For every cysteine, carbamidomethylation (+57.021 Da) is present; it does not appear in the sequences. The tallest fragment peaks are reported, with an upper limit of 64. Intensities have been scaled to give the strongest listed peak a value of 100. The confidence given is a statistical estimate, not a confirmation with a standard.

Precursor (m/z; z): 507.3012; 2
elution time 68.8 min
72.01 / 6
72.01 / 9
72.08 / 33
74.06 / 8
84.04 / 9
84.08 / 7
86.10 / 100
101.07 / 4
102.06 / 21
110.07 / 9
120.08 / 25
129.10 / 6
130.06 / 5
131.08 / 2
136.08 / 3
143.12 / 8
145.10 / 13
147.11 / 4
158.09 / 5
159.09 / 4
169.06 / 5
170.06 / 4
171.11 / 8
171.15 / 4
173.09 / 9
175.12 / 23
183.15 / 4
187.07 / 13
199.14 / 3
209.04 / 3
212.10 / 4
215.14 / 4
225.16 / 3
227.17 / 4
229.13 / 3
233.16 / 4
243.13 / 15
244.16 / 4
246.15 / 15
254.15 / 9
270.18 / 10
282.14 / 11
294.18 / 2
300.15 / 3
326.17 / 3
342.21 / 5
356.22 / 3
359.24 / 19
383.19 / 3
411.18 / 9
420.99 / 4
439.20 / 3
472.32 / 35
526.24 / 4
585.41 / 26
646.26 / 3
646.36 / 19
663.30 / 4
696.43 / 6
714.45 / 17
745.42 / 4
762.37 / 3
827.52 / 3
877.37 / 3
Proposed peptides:
* EGLELLLAR: near certain, 99%
Modifications: none
Theoretical neutral mass: 1012.5917 Da
Precursor error: -3.8 ppm
Protein match: HTH tetR-type domain-containing protein (NITMOv2_3878, A0A0K2GH27)
Protein positions: 74-82
Neutral mass: 1012.588 Da
Peaks accounted for: {"immonium E-H2O": 84.04, "immonium L/I": 86.10, "a1": 102.06, "internal-GL-CO": 143.12, "y1-NH3": 158.09, "b2-H2O": 169.06, "internal-GL": 171.11, "y1": 175.12, "b2": 187.07, "internal-LE-CO": 215.14, "internal-LL": 227.17, "y2-NH3": 229.13, "internal-LE": 243.13, "y2": 246.15, "b3-H2O": 282.14, "b3": 300.15, "y3-NH3": 342.21, "internal-LEL": 356.22, "y3": 359.24, "b4-H2O": 411.18, "y4": 472.32, "y5": 585.41, "y6-H2O": 696.43, "y6": 714.45, "y7": 827.52}

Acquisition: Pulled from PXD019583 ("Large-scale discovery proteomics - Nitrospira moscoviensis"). organism=Nitrospira moscoviensis. Sample details: run type: fraction series; strain: M-1; genome: NZ_CP011801.1; material: cells; medium: NOB mineral salts medium with nitrite; setting: membrane bioreactor, steady state; extract: soluble protein fraction, high pH reversed-phase fractionated; fraction: high pH fraction 8. The proteins were cleaved with trypsin. The spectra were recorded on Q Exactive.